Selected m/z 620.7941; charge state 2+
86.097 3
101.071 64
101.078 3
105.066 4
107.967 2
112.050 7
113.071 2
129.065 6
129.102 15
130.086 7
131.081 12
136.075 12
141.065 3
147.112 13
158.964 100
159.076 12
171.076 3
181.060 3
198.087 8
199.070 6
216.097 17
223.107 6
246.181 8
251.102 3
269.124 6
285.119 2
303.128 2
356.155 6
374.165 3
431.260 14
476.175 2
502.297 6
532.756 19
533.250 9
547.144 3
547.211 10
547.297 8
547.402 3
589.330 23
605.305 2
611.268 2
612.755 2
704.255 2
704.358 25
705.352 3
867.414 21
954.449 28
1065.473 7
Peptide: ASQSYDSAGQVK, 0.99
Modifications: none; Chemical formula: C51H81N15O21; Calculated monoisotopic mass: 1239.5731 Da; Mass error: +0.4 ppm; Bond coverage: 9 of 11; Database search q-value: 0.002; Stretches of unproven order: A1-S2, G9-Q10
Fragment assignments: y(1) (147.112), y(2) (246.181), y(4) (431.260), y(5) (502.297), y(6) (589.330), y(7) (704.358), y(8) (867.414), y(9) (954.449), b(2) (159.076), b(4) (374.165), y(1)-H2O (129.102), y(1)-NH3 (130.086), y(10)-NH3 (1065.473), y(10)-H2O(2+) (532.756), b(2)-H2O (141.065), b(3)-H2O (269.124), b(4)-H2O (356.155), a(2) (131.081), int. AG (129.065), int. SQ-H2O (198.087), int. SQ (216.097), int. SY-CO (223.107), int. SY (251.102), int. SQS-H2O (285.119), int. SQS (303.128), immonium Q (101.071), immonium Y (136.075)

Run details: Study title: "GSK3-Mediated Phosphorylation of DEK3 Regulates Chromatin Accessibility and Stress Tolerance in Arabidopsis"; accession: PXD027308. The sample analysed here came from Arabidopsis thaliana. The sample: material: seedling nuclei; time: 10 days old; genotype: DEK3 T313D-GFP (phospho-mimic); treatment: GFP immunoprecipitation; extract: anti-GFP pull-down of cross-linked nuclear extract. The peptides result from digestion with trypsin. Acquisition details: instrument Q Exactive, fragmentation HCD.